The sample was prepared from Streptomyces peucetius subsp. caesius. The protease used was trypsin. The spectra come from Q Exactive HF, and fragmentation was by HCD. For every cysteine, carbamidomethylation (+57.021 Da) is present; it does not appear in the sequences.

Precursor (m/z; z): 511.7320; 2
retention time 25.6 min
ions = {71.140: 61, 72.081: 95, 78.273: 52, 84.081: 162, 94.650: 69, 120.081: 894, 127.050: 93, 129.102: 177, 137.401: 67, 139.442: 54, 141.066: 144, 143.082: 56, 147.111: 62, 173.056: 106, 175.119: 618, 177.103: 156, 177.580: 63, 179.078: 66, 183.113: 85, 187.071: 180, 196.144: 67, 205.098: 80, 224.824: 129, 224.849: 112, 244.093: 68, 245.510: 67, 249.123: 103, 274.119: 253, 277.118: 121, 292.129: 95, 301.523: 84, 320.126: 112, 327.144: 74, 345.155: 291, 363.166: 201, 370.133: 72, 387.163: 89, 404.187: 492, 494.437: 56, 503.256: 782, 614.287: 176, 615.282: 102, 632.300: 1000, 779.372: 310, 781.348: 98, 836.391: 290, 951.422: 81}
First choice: AN[Deamidated]GFEVNDR
Confidence: 99%
Modifications: deamidation on N2 | Monoisotopic mass: 1021.4465 Da | Precursor mass error: +2.9 ppm | Intensity explained: 66% | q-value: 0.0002 | Source protein: Lsr2 family protein (OGH68_20570, A0ABY6IBP0) | Location: 87-95 | Measured neutral mass: 1021.449 Da
Peak assignments:
175.12 → y1
404.19 → y3
503.26 → y4
632.30 → y5
779.37 → y6
836.39 → y7
951.42 → y8
187.07 → b2
244.09 → b3
387.16 → y3-NH3
614.29 → y5-H2O
173.06 → internal-N[Deamidated]G
177.10 → internal-GF-CO
205.10 → internal-GF
249.12 → internal-FE-CO
277.12 → internal-FE
320.13 → internal-N[Deamidated]GF
72.08 → Imm-V
120.08 → Imm-F